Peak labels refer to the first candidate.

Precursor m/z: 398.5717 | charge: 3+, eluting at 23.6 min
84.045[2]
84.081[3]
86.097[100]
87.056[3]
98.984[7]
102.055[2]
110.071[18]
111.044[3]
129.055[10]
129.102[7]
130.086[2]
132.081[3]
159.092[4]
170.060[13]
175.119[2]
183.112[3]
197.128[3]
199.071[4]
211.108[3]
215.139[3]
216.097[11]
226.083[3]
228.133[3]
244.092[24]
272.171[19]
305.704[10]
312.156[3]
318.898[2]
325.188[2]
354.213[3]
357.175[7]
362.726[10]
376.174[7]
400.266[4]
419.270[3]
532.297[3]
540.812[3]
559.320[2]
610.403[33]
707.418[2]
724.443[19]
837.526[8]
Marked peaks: 175.119 (y1+ +R), 272.171 (y2+ +P), 400.266 (y3+ +K), 610.403 (y5+ +PL), 305.704 (y5++), 724.443 (y6+ +N), 362.726 (y6++), 837.526 (y7+ +I), 419.270 (y7++), 540.812 (y9++ +NE), 228.133 (b2+ +IN), 357.175 (b3+ +E), 707.418 (y6-NH3+), 354.213 (y6-NH3++), 532.297 (y9-NH3++), 211.108 (b2-NH3+), 216.097 (int(NE-CO)), 226.083 (int(NE-H2O)), 244.092 (int(NE)), 325.188 (int(INP)), 84.045 (E-H2O immonium), 84.081 (K-NH3 immonium), 86.097 (L/I immonium), 87.056 (N immonium), 102.055 (E immonium)
Best hit: INEINPLKPR
Match probability: 99%
Modified residues: none; Molecular formula: C53H92N16O15; Mass error: +0.4 ppm; Share of listed intensity explained: 75%; Neutral mass: 1192.693 Da

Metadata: Biological source: Xenopus laevis. The peptides come from proteins digested with trypsin. MS used: Q Exactive Plus.